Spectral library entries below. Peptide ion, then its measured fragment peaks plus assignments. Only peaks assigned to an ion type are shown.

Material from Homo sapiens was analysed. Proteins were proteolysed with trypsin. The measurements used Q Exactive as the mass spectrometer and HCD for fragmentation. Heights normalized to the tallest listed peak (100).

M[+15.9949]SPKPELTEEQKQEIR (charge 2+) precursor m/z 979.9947
175.119 9 y1
207.080 5 a2
226.155 100 internal PK
227.103 4 internal PE
235.076 6 b2
288.203 11 y2
295.179 2 internal SPK-H2O
313.187 5 internal SPK
332.128 3 b3
340.185 3 internal PEL
417.247 2 y3
442.211 3 b4-H2O
460.223 2 b4
545.307 5 y4
637.344 3 y10++
673.400 3 y5
741.876 3 y12-NH3++
750.387 33 y12++
801.452 6 y6
814.440 6 y13++
854.448 2 y14-NH3++
862.962 24 y14++
930.496 8 y7
947.995 29 parent-CH4SO++
970.982 9 parent-H2O++
1059.544 5 y8
1160.586 11 y9
1273.670 9 y10
1402.708 3 y11
1482.736 3 y12-NH3
1499.767 63 y12
1724.908 3 y14
Reliability: very high, 99%